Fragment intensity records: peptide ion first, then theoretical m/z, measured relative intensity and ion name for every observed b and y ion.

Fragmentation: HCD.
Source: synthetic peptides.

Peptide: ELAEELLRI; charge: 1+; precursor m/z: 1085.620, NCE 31
956.578 = 0.62 "y8" | 954.525 = 1.00 "b8"
843.493 = 0.16 "y7" | 798.424 = 0.18 "b7"
772.456 = 0.06 "y6" | 685.340 = 0.55 "b6"
643.414 = 0.72 "y5" | 572.256 = 0.51 "b5"
514.371 = 0.57 "y4" | 443.214 = 0.38 "b4"
401.287 = 0.20 "y3" | 314.171 = 0.14 "b3"
288.203 = 0.17 "y2"

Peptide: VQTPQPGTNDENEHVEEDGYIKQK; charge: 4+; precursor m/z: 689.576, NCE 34
1345.675 = 0.06 "y11" | 1208.616 = 0.14 "y10"
1109.547 = 0.24 "y9" | 1101.501 = 0.61 "y19^2"
1052.974 = 0.16 "y18^2" | 1024.464 = 0.09 "y17^2"
980.505 = 0.12 "y8" | 973.940 = 0.15 "y16^2"
916.919 = 0.10 "y15^2" | 859.405 = 0.09 "y14^2"
851.462 = 0.10 "y7" | 794.884 = 0.06 "y13^2"
736.435 = 0.25 "y6" | 734.670 = 0.34 "y19^3"
679.414 = 0.04 "y5" | 673.341 = 0.11 "y11^2"
604.812 = 0.03 "y10^2" | 554.293 = 0.13 "b5"
516.350 = 0.19 "y4" | 426.235 = 0.03 "b4"
403.266 = 0.35 "y3" | 368.721 = 0.11 "y6^2"
329.182 = 0.52 "b3" | 275.171 = 0.24 "y2"
228.134 = 1.00 "b2" | 147.113 = 0.10 "y1"

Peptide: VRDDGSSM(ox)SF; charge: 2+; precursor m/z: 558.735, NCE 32
951.384 = 0.27 "b9" | 864.352 = 0.95 "b8"
717.316 = 0.80 "b7" | 630.284 = 0.60 "b6"
543.252 = 0.25 "b5" | 486.231 = 0.25 "b4"
253.118 = 1.00 "y2" | 166.086 = 0.97 "y1"

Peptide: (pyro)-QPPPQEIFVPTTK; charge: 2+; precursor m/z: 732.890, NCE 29
1256.688 = 0.08 "y11" | 1159.636 = 0.14 "y10"
1062.583 = 0.04 "y9" | 934.524 = 0.10 "y8"
920.451 = 0.06 "b8" | 805.482 = 0.11 "y7"
773.383 = 0.19 "b7" | 692.398 = 0.23 "y6"
660.299 = 0.33 "b6" | 628.848 = 1.00 "y11^2"
580.322 = 0.09 "y10^2" | 545.329 = 0.13 "y5"
531.256 = 0.08 "b5" | 446.261 = 1.00 "y4"
349.208 = 0.04 "y3" | 306.145 = 0.08 "b3"
248.160 = 0.09 "y2" | 209.092 = 0.25 "b2"
147.113 = 0.18 "y1"

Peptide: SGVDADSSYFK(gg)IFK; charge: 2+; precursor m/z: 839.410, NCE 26
1531.706 = 0.09 "b13" | 1434.690 = 0.55 "y11"
1384.638 = 0.15 "b12" | 1319.663 = 0.48 "y10"
1271.554 = 0.17 "b11" | 1248.626 = 1.00 "y9"
1133.599 = 0.80 "y8" | 1046.567 = 0.55 "y7"
1029.416 = 0.10 "b10" | 959.535 = 0.39 "y6"
882.348 = 0.04 "b9" | 796.472 = 0.30 "y5"
795.894 = 0.10 "y13^2" | 767.383 = 0.15 "y12^2"
719.284 = 0.05 "b8" | 717.849 = 0.48 "y11^2"
660.335 = 0.08 "y10^2" | 649.403 = 0.23 "y4"
632.252 = 0.13 "b7" | 624.817 = 0.05 "y9^2"
567.303 = 0.03 "y8^2" | 545.220 = 0.29 "b6"
430.193 = 0.26 "b5" | 407.265 = 0.29 "y3"
359.156 = 0.43 "b4" | 294.181 = 0.40 "y2"
244.129 = 0.24 "b3" | 147.113 = 0.21 "y1"
145.061 = 0.06 "b2"

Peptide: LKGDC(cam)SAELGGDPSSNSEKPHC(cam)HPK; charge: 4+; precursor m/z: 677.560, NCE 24
1203.531 = 0.11 "b12" | 1088.504 = 0.02 "b11"
1032.504 = 0.02 "y8" | 1031.483 = 0.03 "b10"
988.450 = 0.07 "y18^2" | 974.461 = 0.12 "b9"
923.929 = 0.23 "y17^2" | 867.387 = 1.00 "y16^2"
861.377 = 0.49 "b8" | 838.876 = 0.36 "y15^2"
822.685 = 0.03 "y23^3" | 810.365 = 0.11 "y14^2"
775.367 = 0.02 "y6" | 752.852 = 0.88 "y13^2"
732.334 = 0.09 "b7" | 704.325 = 0.07 "y12^2"
678.314 = 0.22 "y5" | 661.297 = 0.06 "b6"
660.809 = 0.04 "y11^2" | 659.302 = 0.03 "y18^3"
617.293 = 0.06 "y10^2" | 616.288 = 0.21 "y17^3"
602.269 = 0.24 "b12^2" | 578.594 = 0.15 "y16^3"
574.265 = 0.02 "b5" | 559.586 = 0.05 "y15^3"
544.756 = 0.02 "b11^2" | 541.255 = 0.02 "y4"
540.579 = 0.06 "y14^3" | 516.756 = 0.04 "y8^2"
516.245 = 0.05 "b10^2" | 502.237 = 0.51 "y13^3"
487.734 = 0.12 "b9^2" | 431.192 = 0.15 "b8^2"
414.235 = 0.01 "b4" | 366.671 = 0.02 "b7^2"
331.152 = 0.01 "b6^2" | 244.166 = 0.03 "y2"
242.186 = 0.03 "b2"

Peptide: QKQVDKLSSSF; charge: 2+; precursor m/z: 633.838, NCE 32
1010.515 = 0.65 "y9" | 882.457 = 0.65 "y8"
783.388 = 0.94 "y7" | 668.361 = 0.40 "y6"
385.219 = 0.48 "b3" | 340.150 = 0.21 "y3"
257.161 = 0.25 "b2" | 253.118 = 0.83 "y2"
166.086 = 1.00 "y1"

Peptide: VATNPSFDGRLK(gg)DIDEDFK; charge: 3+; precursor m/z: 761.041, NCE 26
1091.524 = 0.07 "y18^2" | 1056.006 = 0.18 "y17^2"
1005.482 = 0.17 "y16^2" | 994.471 = 0.03 "b17^2"
948.460 = 1.00 "y15^2" | 899.934 = 0.11 "y14^2"
881.389 = 0.02 "y7" | 856.418 = 0.07 "y13^2"
782.884 = 0.05 "y12^2" | 766.362 = 0.03 "y6"
725.370 = 0.08 "y11^2" | 717.357 = 0.01 "b7"
653.278 = 0.01 "y5" | 538.251 = 0.05 "y4"
386.203 = 0.05 "b4" | 294.181 = 0.12 "y2"
272.160 = 0.06 "b3" | 171.113 = 0.14 "b2"
147.113 = 0.03 "y1"

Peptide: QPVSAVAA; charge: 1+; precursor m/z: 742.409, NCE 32
653.362 = 0.21 "b7" | 582.325 = 0.43 "b6"
483.256 = 0.68 "b5" | 325.187 = 1.00 "b3"
260.160 = 0.11 "y3" | 226.119 = 0.32 "b2"
161.092 = 0.14 "y2"

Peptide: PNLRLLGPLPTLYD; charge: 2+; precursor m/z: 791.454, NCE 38
1370.804 = 0.01 "y12" | 1285.799 = 0.07 "b12"
1172.715 = 0.10 "b11" | 974.615 = 1.00 "b9"
861.531 = 0.10 "b8" | 764.478 = 0.36 "b7"
707.456 = 0.22 "b6" | 608.293 = 0.14 "y5"
594.372 = 0.09 "b5" | 586.861 = 0.04 "b11^2"
536.337 = 0.13 "b10^2" | 487.811 = 0.24 "b9^2"
481.288 = 0.16 "b4" | 431.269 = 0.32 "b8^2"
410.192 = 0.04 "y3" | 382.742 = 0.10 "b7^2"
325.187 = 0.03 "b3" | 297.108 = 0.35 "y2"
212.103 = 0.11 "b2"